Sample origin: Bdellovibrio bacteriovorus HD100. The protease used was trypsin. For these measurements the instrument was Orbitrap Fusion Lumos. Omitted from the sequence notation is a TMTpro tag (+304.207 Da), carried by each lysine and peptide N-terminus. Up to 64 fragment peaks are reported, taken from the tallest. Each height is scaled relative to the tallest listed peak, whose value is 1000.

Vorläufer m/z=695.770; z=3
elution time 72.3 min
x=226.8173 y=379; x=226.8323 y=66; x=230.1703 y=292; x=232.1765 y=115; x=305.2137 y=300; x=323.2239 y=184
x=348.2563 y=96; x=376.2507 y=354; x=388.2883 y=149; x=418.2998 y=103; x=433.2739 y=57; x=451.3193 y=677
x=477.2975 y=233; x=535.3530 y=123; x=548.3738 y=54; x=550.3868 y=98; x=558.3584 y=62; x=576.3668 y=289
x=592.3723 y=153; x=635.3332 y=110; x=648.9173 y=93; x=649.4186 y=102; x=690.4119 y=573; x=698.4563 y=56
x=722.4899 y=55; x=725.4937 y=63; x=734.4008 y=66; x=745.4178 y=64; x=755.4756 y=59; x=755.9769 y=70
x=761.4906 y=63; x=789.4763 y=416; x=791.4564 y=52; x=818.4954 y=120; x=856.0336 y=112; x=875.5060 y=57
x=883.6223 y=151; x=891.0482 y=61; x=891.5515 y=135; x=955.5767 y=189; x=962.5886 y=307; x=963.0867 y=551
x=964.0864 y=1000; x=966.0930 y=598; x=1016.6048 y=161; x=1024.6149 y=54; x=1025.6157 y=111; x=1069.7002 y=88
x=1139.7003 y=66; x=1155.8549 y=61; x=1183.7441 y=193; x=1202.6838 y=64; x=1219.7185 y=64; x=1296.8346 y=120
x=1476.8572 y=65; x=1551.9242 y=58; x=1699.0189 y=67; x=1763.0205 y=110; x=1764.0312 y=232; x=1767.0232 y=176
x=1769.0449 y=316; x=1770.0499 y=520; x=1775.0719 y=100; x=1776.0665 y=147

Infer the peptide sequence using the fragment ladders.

The neutral mass calculated from the precursor m/z 695.770 and charge 3+ is 2084.288 Da.

Reading from the C-terminal end, the y series starts at water plus a proton (19.018):
y1 451.3193: +432.3015 = K(+304.21)
y2 883.6223: +432.3030 = K(+304.21)
y3 1069.7002: +186.0779 = W
y4 1183.7441: +114.0439 = N
y5 1296.8346: +113.0905 = L/I
Remainder from the last y ion to MH+: 788.46 = residues not identified by this step

b series read N-terminus first; origin at a proton (1.007):
b1 376.2507: +375.2434 = A with the terminal +304.21
b2 477.2975: +101.0468 = T
b3 576.3668: +99.0693 = V
b4 690.4119: +114.0451 = N
b5 789.4763: +99.0644 = V
b7 1016.6048: +227.1285 = possibly A + R, or L/I + N, or Q + V
b8 1202.6838: +186.0790 = W
Mass difference, last b ion to MH+ minus H2O: 864.60 = maybe K(+304.21) + K(+304.21)

The matched peptide is ATVNVLNWKK, calculated mass 2084.293 Da. Telling L from I takes more than these masses.

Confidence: 99%
Matched peaks:
* 305.2137 = tag ion
* 348.2563 = a1
* 376.2507 = b1
* 451.3193 = y1
* 477.2975 = b2
* 535.3530 = y3++
* 548.3738 = a3
* 558.3584 = b3-H2O
* 576.3668 = b3
* 592.3723 = y4++
* 648.9173 = y5++
* 649.4186 = y5++ iso1
* 690.4119 = b4
* 698.4563 = y6++
* 755.4756 = y7++
* 755.9769 = y7++ iso1
* 789.4763 = b5
* 883.6223 = y2
* 1016.6048 = b7
* 1069.7002 = y3
* 1183.7441 = y4
* 1202.6838 = b8
* 1296.8346 = y5